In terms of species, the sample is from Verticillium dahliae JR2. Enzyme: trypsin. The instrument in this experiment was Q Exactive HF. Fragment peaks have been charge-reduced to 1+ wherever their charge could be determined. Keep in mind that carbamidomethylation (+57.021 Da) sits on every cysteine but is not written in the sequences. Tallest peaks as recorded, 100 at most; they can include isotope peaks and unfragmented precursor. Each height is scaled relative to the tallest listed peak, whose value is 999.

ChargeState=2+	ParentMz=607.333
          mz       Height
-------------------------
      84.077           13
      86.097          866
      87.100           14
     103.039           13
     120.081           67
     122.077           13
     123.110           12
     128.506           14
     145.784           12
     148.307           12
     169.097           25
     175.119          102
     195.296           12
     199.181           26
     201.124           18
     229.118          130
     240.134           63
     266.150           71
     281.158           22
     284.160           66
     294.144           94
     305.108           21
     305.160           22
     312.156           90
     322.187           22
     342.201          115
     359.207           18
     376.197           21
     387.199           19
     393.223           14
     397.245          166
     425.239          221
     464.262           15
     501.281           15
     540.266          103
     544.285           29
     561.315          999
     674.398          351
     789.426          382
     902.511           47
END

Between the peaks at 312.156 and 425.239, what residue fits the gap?
The spacing comes out at 113.083. That corresponds to leucine or isoleucine (L/I), residue mass 113.084.

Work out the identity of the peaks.
175.119 y1; 322.187 y2; 393.223 y3; 464.262 y4; 561.315 y5; 281.158 y5^2; 674.398 y6; 789.426 y7; 902.511 y8; 312.156 b3; 425.239 b4; 540.266 b5; 305.160 y2-NH3; 376.197 y3-NH3; 544.285 y5-NH3; 294.144 b3-H2O; 284.160 a3; 397.245 a4; 169.097 int. PA; 201.124 int. SI; 229.118 int. ID; 240.134 int. PAA; 342.201 int. IID; 86.097 immonium L/I; 120.081 immonium F; 87.100 immonium L/I isotope

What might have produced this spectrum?
(pyro)-QSIIDLPAAFR
Estimated confidence: almost certain, 99%
Competing matches: none

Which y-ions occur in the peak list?
y1, y2, y3, y4, y5, y6, y7 and y8.

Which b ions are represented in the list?
b3, b4 and b5.

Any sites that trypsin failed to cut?
No.

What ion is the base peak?
Peak m/z 561.315 -> y5: the last 5 residues (PAAFR), charge 1+.